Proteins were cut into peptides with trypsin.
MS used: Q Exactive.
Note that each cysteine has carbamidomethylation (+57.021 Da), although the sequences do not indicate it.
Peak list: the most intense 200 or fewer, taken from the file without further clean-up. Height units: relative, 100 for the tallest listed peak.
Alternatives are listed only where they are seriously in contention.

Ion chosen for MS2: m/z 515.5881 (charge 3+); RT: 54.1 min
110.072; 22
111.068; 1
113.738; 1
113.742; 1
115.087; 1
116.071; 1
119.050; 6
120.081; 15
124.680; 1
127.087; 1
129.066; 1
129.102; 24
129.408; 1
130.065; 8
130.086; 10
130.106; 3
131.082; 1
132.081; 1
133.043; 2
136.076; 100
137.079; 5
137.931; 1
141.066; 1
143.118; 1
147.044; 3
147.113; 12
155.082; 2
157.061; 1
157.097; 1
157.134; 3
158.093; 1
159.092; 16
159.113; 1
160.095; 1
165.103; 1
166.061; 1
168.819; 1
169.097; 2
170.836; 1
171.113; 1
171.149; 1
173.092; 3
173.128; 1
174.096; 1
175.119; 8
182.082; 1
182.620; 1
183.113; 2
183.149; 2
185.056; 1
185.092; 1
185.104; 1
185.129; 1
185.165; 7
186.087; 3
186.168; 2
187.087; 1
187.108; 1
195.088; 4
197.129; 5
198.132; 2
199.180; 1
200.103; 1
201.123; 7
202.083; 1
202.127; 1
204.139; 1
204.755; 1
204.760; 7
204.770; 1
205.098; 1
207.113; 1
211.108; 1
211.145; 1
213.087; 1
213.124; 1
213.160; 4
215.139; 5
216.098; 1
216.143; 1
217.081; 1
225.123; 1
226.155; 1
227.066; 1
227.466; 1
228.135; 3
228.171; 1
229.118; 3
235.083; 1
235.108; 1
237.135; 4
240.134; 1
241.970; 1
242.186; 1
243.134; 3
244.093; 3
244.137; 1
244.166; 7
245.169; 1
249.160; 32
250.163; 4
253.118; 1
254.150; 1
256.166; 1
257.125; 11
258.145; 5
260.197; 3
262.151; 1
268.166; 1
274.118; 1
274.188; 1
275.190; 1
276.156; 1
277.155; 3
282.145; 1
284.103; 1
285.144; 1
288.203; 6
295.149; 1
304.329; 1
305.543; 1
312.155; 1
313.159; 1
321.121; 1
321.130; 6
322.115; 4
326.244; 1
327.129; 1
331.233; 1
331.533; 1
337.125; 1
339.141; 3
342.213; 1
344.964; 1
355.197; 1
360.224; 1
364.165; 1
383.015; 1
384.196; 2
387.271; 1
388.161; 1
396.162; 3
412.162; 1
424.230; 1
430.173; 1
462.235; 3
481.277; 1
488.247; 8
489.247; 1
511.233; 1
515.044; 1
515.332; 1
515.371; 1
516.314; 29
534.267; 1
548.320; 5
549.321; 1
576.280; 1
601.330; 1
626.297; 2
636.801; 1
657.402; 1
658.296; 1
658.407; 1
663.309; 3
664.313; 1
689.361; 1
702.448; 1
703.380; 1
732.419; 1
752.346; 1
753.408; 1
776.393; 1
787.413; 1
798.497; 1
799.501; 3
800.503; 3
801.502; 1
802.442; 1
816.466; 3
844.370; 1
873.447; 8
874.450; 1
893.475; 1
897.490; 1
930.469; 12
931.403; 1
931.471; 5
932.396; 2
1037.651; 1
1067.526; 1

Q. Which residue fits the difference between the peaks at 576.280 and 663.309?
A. With a residue mass of 87.032, serine (S) matches the gap of 87.029.

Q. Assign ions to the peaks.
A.
147.11	y1 +K
276.16	y2 +E
462.24	y3 +W
576.28	y4 +N
663.31	y5 +S
776.39	y6 +L
873.45	y7 +P
930.47	y8 +G
1067.53	y9 +H
534.27	y9^2
277.16	b2 +YI
129.10	y1-18
130.09	y1-17
258.15	y2-18
626.30	b11-18^2
249.16	a2
127.09	int. GP-28
155.08	int. GP
173.13	int. IS-28
183.11	int. IS-18
183.15	int. PL-28
195.09	int. HG
201.12	int. IS
202.08	int. SN
211.15	int. PL
268.17	int. GPL
321.13	int. SNH-18
339.14	int. SNH
355.20	int. GPLS
388.16	int. SNW
396.16	int. SNHG
412.16	int. NWE-18
430.17	int. NWE
110.07	imm. H
136.08	imm. Y
159.09	imm. W
137.08	imm. Y isotope
160.10	imm. W isotope
202.13	int. IS isotope
250.16	a2 isotope
664.31	y5 isotope
874.45	y7 isotope
931.47	y8 isotope

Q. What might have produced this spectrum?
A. YISNHGPLSNWEK
ID confidence: 99%
Other possibilities: none found

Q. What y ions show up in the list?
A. y1, y2, y3, y4, y5, y6, y7, y8 and y9.

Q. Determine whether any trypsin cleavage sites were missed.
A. No missed cleavages.

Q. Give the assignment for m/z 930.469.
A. You are looking at y8 at m/z 930.469, which corresponds to the last 8 residues (GPLSNWEK), charge 1+.

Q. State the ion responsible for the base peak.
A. That's imm. Y at m/z 136.076, in other words the immonium ion of tyrosine.